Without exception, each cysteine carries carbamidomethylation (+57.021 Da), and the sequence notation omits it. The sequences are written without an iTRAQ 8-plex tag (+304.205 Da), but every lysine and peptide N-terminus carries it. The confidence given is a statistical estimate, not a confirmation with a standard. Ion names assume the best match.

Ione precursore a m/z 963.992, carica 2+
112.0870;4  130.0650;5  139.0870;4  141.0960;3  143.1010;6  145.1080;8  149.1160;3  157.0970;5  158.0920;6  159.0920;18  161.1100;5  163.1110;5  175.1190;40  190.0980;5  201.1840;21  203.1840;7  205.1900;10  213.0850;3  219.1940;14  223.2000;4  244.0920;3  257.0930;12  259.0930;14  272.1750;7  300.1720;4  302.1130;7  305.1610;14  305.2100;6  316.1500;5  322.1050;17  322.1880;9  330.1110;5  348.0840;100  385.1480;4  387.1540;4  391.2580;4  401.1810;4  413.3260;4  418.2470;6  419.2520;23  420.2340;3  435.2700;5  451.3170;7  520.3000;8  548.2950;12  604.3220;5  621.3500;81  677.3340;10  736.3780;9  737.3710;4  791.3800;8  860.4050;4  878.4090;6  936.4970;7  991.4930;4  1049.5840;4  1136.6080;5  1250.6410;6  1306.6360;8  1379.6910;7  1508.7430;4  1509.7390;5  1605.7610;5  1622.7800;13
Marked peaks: 175.1190 y1 +R; 322.1880 y2 +F; 435.2700 y3 +L; 621.3500 y4 +W; 736.3780 y5 +D; 936.4970 y7 +TV; 1049.5840 y8 +L; 1136.6080 y9 +S; 1250.6410 y10 +N; 1379.6910 y11 +E; 1508.7430 y12 +E; 419.2520 b1 +N; 548.2950 b2 +E; 677.3340 b3 +E; 791.3800 b4 +N; 878.4090 b5 +S; 991.4930 b6 +L; 1306.6360 b9 +TVD; 158.0920 y1-NH3; 305.1610 y2-NH3; 418.2470 y3-NH3; 604.3220 y4-NH3; 860.4050 b5-H2O; 391.2580 a1; 520.3000 a2; 244.0920 internal EN; 259.0930 internal EE; 272.1750 internal WL-CO; 300.1720 internal WL; 302.1130 internal DW; 316.1500 internal TVD; 401.1810 internal VDW; 112.0870 Imm-R-NH3; 159.0920 Imm-W; 305.2100 tag ion; 1509.7390 y12 iso1
Match: NEENSLTVDWLFR
Confidence in the match: 0.99
Mods: only the fixed ones; Formula: C79[13C]7H131N22[15N]O27; Cleavages seen: 11 of 12; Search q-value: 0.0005; Protein: Uncharacterized protein (PHATRDRAFT_50592, B7GEL9); Position in protein: 391-403; Taxon: Phaeodactylum tricornutum; Precursor neutral mass: 1925.969 Da

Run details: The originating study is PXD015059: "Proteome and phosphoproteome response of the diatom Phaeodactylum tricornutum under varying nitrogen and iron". The sample was obtained from Phaeodactylum tricornutum. Sample conditions: material: cells. Proteins were digested with trypsin. Acquisition was done on LTQ Orbitrap Velos.